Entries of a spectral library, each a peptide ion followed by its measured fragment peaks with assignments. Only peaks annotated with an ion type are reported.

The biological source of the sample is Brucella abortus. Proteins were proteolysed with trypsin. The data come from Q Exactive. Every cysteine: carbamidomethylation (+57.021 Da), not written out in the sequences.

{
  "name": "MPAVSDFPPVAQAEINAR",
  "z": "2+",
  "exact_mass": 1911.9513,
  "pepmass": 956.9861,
  "peaks": [[169.098,546,"internal-PA"],[201.107,249,"a2"],[229.101,546,"b2"],[268.165,1108,"internal-PAV"],[282.127,152,"b3-H2O"],[300.138,2480,"b3"],[350.135,153,"internal-SDF"],[355.199,293,"internal-PAVS"],[360.199,170,"y3"],[371.213,1017,"a4"],[399.206,611,"b4"],[470.225,674,"internal-PAVSD"],[473.283,451,"y4"],[534.790,174,"y10 2+"],[583.326,2027,"y11 2+"],[601.268,1039,"b6"],[617.295,205,"internal-PAVSDF"],[673.364,439,"y6"],[720.342,229,"a7"],[748.334,568,"b7"],[801.426,188,"y7"],[872.458,917,"y8"],[1068.579,2314,"y10"],[1148.598,503,"y11-NH3"],[1165.635,9999,"y11"],[1312.700,2038,"y12"],[1427.728,1250,"y13"],[1514.767,2959,"y14"],[1684.859,482,"y16"]]
}
Probability correct: 99%

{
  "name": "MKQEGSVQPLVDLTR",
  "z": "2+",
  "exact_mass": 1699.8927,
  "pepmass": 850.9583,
  "peaks": [[260.143,2881,"b2"],[388.202,2712,"b3"],[389.251,1285,"y3"],[504.272,2001,"y4"],[712.863,751,"y13-NH3 2+"],[785.424,1225,"y14 2+"],[813.485,9999,"y7"],[842.425,839,"prec-NH3 2+"],[924.517,1220,"y8-NH3"],[941.538,4130,"y8"],[1040.614,2329,"y9"],[1127.650,872,"y10"],[1184.661,6337,"y11"],[1313.713,5185,"y12"],[1424.732,1216,"y13-NH3"],[1425.731,1333,"b13"],[1441.748,3755,"y13"]]
}
Probability correct: 99%

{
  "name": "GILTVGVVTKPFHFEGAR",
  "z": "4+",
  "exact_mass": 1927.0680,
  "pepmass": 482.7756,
  "peaks": [[129.103,4426,"internal-VG-CO"],[143.118,7465,"a2"],[157.097,481,"internal-VG"],[171.112,1249,"b2"],[173.129,3967,"internal-TV-CO"],[175.120,442,"y1"],[187.145,809,"internal-LT-CO"],[197.130,697,"internal-LT-H2O"],[201.124,1505,"internal-TV"],[212.140,495,"internal-TK-H2O"],[215.140,654,"internal-LT"],[230.151,2180,"internal-TK"],[256.165,793,"internal-VGV"],[258.144,508,"internal-TVG"],[303.178,602,"y3"],[357.213,724,"internal-TVGV"],[432.218,806,"y4"],[480.739,2116,"y8 2+"],[544.784,654,"y9 2+"],[579.291,1444,"y5"],[595.310,674,"y10 2+"],[644.846,2090,"y11 2+"],[716.343,625,"y6"],[722.888,2452,"y13 2+"],[960.469,9999,"y8"],[1088.576,517,"y9"],[1189.600,499,"y10"],[1190.603,515,"y10 isotope"]]
}
Probability correct: 99%

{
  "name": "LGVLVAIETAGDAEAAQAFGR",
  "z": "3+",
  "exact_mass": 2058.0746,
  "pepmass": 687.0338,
  "peaks": [[120.081,4087,"F immonium"],[171.114,721,"b2"],[173.092,1312,"internal-TA"],[175.119,1182,"y1"],[200.103,972,"internal-AQ"],[201.087,1692,"internal-AE"],[232.141,2983,"y2"],[244.092,1328,"internal-AGD"],[270.182,5209,"b3"],[345.141,1028,"internal-TAGD"],[369.248,1669,"internal-GVLV"],[379.209,3925,"y3"],[383.267,2590,"b4"],[450.247,6645,"y4"],[482.334,2517,"b5"],[553.364,3808,"b6"],[561.280,2031,"y5-NH3"],[578.307,6572,"y5"],[649.344,9535,"y6"],[666.458,1966,"b7"],[720.381,9999,"y7"],[795.494,1212,"b8"],[831.406,847,"y8-H2O"],[849.420,5200,"y8"],[920.461,2275,"y9"],[1035.486,1548,"y10"],[1092.509,4025,"y11"],[1139.630,1282,"b12"],[1163.535,1451,"y12"]]
}
Probability correct: 99%

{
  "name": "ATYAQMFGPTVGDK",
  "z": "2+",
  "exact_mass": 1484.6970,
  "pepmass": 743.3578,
  "peaks": [[120.082,270,"F immonium"],[129.103,377,"y1-H2O"],[130.087,180,"y1-NH3"],[136.076,9999,"Y immonium"],[145.098,580,"a2"],[147.114,979,"y1"],[155.082,362,"b2-H2O"],[173.093,616,"b2"],[200.104,970,"internal-AQ"],[207.114,885,"internal-YA-CO"],[235.108,1109,"internal-YA"],[237.124,643,"internal-TY-CO"],[238.120,253,"internal-GPT-H2O"],[256.129,213,"internal-GPT"],[265.119,256,"internal-TY"],[318.145,4702,"b3-H2O"],[319.162,2780,"y3"],[336.156,1903,"b3"],[363.168,1623,"internal-YAQ"],[379.200,331,"a4"],[407.195,1069,"b4"],[410.710,204,"y8 2+"],[418.230,1502,"y4"],[470.224,282,"internal-PTVGD"],[517.243,287,"b5-H2O"],[531.257,360,"y10-H2O 2+"],[616.334,2416,"y6"],[655.341,314,"y7-H2O"],[666.293,229,"b6"],[673.359,6909,"y7"],[820.423,7082,"y8"],[951.463,5724,"y9"],[1061.512,764,"y10-H2O"],[1062.499,2929,"y10-NH3"],[1079.524,1874,"y10"],[1150.558,2884,"y11"],[1313.612,688,"y12"]]
}
Probability correct: 99%

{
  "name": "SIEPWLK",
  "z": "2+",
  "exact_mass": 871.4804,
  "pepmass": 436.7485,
  "peaks": [[129.103,261,"y1-H2O"],[130.087,188,"y1-NH3"],[147.113,537,"y1"],[159.092,1256,"W immonium"],[173.129,9999,"a2"],[201.124,1481,"b2"],[256.146,474,"internal-PW-CO"],[260.199,1205,"y2"],[284.140,1190,"internal-PW"],[395.172,1667,"internal-EPW-H2O"],[397.225,231,"internal-PWL"],[413.180,199,"internal-EPW"],[446.275,995,"y3"],[543.330,2313,"y4"],[654.362,2335,"y5-H2O"],[655.357,819,"y5-NH3"],[672.377,798,"y5"]]
}
Probability correct: 99%